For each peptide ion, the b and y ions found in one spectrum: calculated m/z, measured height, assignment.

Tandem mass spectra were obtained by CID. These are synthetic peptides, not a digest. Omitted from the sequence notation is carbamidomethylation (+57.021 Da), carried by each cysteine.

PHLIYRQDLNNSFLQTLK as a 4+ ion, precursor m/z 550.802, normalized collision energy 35
181.126 1 y3++
231.147 1 b4++
235.119 4 b2
245.155 1 y4++
260.197 3 y2
301.697 6 y5++
348.203 1 b3
361.245 4 y3
375.231 10 y6++
379.545 1 b9+++
390.729 2 b6++
417.560 5 b10+++
418.747 5 y7++
455.574 15 b11+++
461.287 2 b4
475.769 33 y8++
484.585 100 b12+++
489.303 22 y4
512.272 5 b8++
526.286 7 y13+++
568.814 5 b9++
571.302 7 b14+++
589.332 2 y10++
602.387 60 y5
613.988 7 b15+++
618.335 4 y15+++
624.350 2 b5
625.836 17 b10++
646.846 16 y11++
682.857 35 b11++
685.365 7 b17+++
701.716 8 y17+++
726.373 48 b12++
749.456 51 y6
780.452 1 b6
788.926 1 y13++
799.907 14 b13++
836.488 5 y7
856.449 3 b14++
908.510 1 b7
920.479 1 b15++
926.999 1 y15++
950.531 1 y8
971.003 1 b16++
983.541 1 y16++
1027.545 1 b17++
1136.621 1 b9

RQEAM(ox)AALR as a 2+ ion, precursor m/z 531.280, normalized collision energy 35
175.119 100 y1
243.127 7 b4++
285.167 12 b2
288.203 27 y2
289.160 4 y5++
316.645 16 b5++
352.163 3 b6++
387.682 30 b7++
414.210 56 b3
430.277 33 y4
444.224 86 b8++
453.229 60 y8++
577.313 4 y5
632.282 30 b5
648.350 42 y6
703.319 8 b6
774.356 33 b7
777.392 3 y7
887.440 84 b8
905.451 40 y8

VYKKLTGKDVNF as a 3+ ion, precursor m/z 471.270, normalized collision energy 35
166.086 12 y1
196.121 1 b3++
260.168 1 b4++
263.139 6 b2
280.129 1 y2
311.663 1 y5++
316.710 2 b5++
340.174 1 y6++
367.234 1 b6++
379.198 3 y3
390.698 1 y7++
391.234 1 b3
395.745 3 b7++
447.240 2 y8++
459.792 24 b8++
494.225 1 y4
511.287 4 y9++
517.306 7 b9++
519.329 3 b4
566.840 20 b10++
575.335 44 y10++
622.320 1 y5
623.861 100 b11++
632.413 10 b5
656.867 36 y11++
679.341 5 y6
733.461 1 b6
780.389 2 y7
790.482 1 b7
893.473 1 y8
918.577 1 b8
1021.568 1 y9
1033.604 1 b9
1132.672 1 b10
1149.663 1 y10

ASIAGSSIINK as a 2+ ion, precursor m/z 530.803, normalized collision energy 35
159.076 1 b2
261.156 14 y2
272.160 19 b3
331.198 1 y6++
343.198 38 b4
374.240 13 y3
400.219 5 b5
451.769 42 y9++
487.251 13 b6
487.324 13 y4
495.285 3 y10++
574.283 14 b7
574.356 14 y5
661.388 17 y6
687.367 5 b8
718.409 100 y7
789.446 55 y8
800.451 8 b9
902.531 7 y9
914.494 5 b10
989.563 1 y10